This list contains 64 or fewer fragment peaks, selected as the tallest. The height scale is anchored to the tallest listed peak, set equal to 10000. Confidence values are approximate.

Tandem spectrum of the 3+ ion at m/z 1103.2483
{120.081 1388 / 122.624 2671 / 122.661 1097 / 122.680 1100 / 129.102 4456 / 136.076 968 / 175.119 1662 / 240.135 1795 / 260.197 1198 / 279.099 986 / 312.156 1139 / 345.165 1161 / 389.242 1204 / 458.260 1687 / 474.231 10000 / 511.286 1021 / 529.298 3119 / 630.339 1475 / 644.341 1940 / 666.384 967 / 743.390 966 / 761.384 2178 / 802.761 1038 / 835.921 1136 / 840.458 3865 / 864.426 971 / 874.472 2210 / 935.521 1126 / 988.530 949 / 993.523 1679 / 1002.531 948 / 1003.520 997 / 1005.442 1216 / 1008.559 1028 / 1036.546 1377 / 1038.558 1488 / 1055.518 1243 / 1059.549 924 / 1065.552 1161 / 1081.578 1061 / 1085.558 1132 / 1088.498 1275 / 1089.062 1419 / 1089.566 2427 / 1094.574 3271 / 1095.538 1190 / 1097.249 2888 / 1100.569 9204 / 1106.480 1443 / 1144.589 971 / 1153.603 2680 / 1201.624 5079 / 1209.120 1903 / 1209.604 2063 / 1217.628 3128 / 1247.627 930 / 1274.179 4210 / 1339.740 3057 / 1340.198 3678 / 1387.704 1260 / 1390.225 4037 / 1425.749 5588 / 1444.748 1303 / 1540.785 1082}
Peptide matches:
1. ISEKATMLQETTGELVFEVDRDANKIEIK, probability 90%
Mods: none | Explained intensity: 42% | Bonds covered: 12 of 28 | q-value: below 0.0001 | Protein match: Large ribosomal subunit protein uL23 (rplW, B2UMT8) | Neutral mass: 3306.723 Da
Labelled peaks: immonium F (120.081); y(1)-H2O+ (129.102); y(2)+ (260.197); b(3)-H2O+ (312.156); y(3)+ (389.242); b(4)+ (458.260); b(5)-H2O+ (511.286); b(5)+ (529.298); b(6)+ (630.339); b(7)-H2O+ (743.390); b(7)+ (761.384); b(8)+ (874.472); y(26)+++ (993.523); b(9)+ (1002.531); y(18)++ (1038.558); y(28)+++ (1065.552); y(19)++ (1089.062); y(19)++ isotope (1089.566); prec-H2O+++ (1097.249); y(20)-H2O++ (1144.589); y(20)++ (1153.603); y(21)-NH3++ (1209.120); y(21)++ (1217.628); y(22)++ (1274.179); y(24)++ (1390.225); y(25)++ (1425.749)

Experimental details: The sample is from Akkermansia muciniphila ATCC BAA-835. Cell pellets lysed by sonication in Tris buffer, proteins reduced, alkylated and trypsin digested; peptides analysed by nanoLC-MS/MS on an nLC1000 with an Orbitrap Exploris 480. Enzymatic digestion was performed using trypsin. Acquired on Orbitrap Exploris 480 with HCD.